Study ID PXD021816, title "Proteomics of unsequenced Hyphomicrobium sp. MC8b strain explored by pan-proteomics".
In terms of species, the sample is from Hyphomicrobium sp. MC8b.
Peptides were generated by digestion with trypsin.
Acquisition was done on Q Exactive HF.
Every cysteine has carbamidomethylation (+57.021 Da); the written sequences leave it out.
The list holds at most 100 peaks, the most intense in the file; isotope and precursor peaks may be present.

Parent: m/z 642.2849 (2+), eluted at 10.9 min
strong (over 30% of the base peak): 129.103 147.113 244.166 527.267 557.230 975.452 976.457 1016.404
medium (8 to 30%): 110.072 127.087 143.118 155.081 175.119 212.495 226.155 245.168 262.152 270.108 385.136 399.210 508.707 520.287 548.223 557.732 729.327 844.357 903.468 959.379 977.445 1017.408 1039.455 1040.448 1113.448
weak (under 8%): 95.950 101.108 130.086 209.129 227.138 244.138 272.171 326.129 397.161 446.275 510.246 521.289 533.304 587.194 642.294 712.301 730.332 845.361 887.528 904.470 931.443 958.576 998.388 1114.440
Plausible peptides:
#1 GLPGDDSDQH[Oxidation]AR, 0.65
#2 other, 0.35
Observed mass: 1282.555 Da
Ions assigned: [(110.072, "imm. H"), (143.118, "a(2)"), (175.119, "y(1)"), (270.108, "int. PGD"), (385.136, "int. PGDD"), (399.210, "y(3)"), (508.707, "y(9)++"), (510.246, "y(4)-NH3"), (527.267, "y(4)"), (548.223, "y(10)-H2O++"), (557.230, "y(10)++"), (557.732, "y(10)++ isotope"), (587.194, "int. PGDDSD"), (712.301, "y(6)-NH3"), (729.327, "y(6)"), (730.332, "y(6) isotope"), (844.357, "y(7)"), (845.361, "y(7) isotope"), (959.379, "y(8)"), (998.388, "y(9)-H2O"), (1016.404, "y(9)"), (1017.408, "y(9) isotope"), (1113.448, "y(10)")]